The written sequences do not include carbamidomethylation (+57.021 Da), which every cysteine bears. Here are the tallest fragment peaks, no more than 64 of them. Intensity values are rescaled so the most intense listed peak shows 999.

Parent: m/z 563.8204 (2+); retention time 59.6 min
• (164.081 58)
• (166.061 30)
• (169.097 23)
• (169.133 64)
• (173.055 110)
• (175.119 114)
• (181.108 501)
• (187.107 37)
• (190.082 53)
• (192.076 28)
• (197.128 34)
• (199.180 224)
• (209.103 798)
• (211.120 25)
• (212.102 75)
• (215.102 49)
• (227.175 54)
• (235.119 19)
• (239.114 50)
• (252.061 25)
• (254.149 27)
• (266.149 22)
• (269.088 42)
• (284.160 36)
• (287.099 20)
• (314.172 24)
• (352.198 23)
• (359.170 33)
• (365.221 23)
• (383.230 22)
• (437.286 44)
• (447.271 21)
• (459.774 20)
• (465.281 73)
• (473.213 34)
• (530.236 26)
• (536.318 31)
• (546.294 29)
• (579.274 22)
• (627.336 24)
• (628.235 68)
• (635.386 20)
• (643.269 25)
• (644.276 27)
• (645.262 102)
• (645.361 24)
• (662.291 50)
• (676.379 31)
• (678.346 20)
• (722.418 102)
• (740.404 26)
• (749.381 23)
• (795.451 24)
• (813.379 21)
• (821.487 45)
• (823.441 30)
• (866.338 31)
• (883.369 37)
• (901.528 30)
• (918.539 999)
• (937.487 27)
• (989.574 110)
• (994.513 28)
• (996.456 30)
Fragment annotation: y1+ +R at 175.12 | y4+ +YVV at 536.32 | y5+ +V at 635.39 | y6+ +S at 722.42 | y7+ +V at 821.49 | y8+ +P at 918.54 | y8++ at 459.77 | y9+ +A at 989.57 | b2+ +HA at 209.10 | a2+ at 181.11 | AP internal at 169.10 | PV-CO internal at 169.13 | VS internal at 187.11 | PV internal at 197.13 | PVS-H2O internal at 266.15 | PVS internal at 284.16 | PVSV internal at 383.23 | PVSVY internal at 546.29 | PVSVYV internal at 645.36
First choice: HAPVSVYVVR
P(correct): 99%
Monoisotopic mass: 1125.6295 Da | Bond coverage: 7 of 9 | Taxon: Ruegeria pomeroyi | Measured neutral mass: 1125.626 Da | Order not shown by the fragments: Y7-V9

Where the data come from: The study covers Alteromonas macleodii and Ruegeria pomeroyi DSS-3. The digesting enzyme was trypsin. Spectra from Orbitrap Fusion.